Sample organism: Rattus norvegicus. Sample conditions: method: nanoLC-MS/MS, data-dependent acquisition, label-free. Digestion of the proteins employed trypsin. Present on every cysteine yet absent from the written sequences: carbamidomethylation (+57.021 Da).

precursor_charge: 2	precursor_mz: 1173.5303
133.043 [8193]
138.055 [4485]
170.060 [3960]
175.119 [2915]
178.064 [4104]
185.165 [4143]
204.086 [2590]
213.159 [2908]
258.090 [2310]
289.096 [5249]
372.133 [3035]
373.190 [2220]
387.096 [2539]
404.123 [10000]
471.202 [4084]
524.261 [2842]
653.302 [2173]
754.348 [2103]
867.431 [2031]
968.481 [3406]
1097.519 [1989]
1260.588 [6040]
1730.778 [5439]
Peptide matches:
1. LVCQDPCNVYETLTEYWR: 99%
Calculated monoisotopic mass: 2345.0457 Da | Bond coverage: 11 of 17 | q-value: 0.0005 | Protein match: Uromodulin (Umod, P27590) | Position in protein: 171-188 | Protein's organism: Rattus norvegicus | Residues whose order the peaks leave open: L1-V2, Q4-D5, P6-V9, Y16-W17
Labelled peaks: y1+ +R (175.119) | y3+ +YW (524.261) | y4+ +E (653.302) | y5+ +T (754.348) | y6+ +L (867.431) | y7+ +T (968.481) | y8+ +E (1097.519) | y9+ +Y (1260.588) | y13+ (1730.778) | b2+ +LV (213.159) | b3+ +C (373.190) | a2+ (185.165) | int. PC (258.090) | int. CQ (289.096) | int. PCN (372.133) | int. CQD (404.123) | int. PCNV (471.202) | imm(C(cam)) (133.043)